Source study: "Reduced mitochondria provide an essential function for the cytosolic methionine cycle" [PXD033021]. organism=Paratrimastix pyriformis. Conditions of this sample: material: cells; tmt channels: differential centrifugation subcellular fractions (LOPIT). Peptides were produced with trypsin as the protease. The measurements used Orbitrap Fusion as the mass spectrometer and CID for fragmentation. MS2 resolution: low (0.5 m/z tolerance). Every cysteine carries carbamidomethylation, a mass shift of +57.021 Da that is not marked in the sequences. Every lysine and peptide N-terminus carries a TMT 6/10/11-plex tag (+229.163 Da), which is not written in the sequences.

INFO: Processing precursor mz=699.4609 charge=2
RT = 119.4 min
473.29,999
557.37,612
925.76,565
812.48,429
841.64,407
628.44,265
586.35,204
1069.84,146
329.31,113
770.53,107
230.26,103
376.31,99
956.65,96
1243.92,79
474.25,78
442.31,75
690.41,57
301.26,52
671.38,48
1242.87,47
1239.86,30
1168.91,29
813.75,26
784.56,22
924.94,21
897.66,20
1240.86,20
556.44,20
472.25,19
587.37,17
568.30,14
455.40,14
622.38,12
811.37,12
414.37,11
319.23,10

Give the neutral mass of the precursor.
Applying (m/z − 1.00728) × 2 yields 1396.907 Da.

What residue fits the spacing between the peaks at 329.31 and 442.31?
With a residue mass of 113.08, leucine or isoleucine (L/I) matches the gap of 113.00.

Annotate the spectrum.
301.26 -> a1, 329.31 -> b1, 376.31 -> y1, 414.37 -> a2, 442.31 -> b2, 455.40 -> y2-H2O, 473.29 -> y2, 474.25 -> y2 13C, 557.37 -> b3, 586.35 -> y3, 587.37 -> y3 13C, 628.44 -> b4, 671.38 -> a5, 690.41 -> precursor-H2O++, 770.53 -> y5, 784.56 -> a6, 812.48 -> b6, 841.64 -> y6, 897.66 -> a7, 925.76 -> b7, 956.65 -> y7, 1069.84 -> y8

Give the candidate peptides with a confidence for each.
VLDAALLPK, probability 99%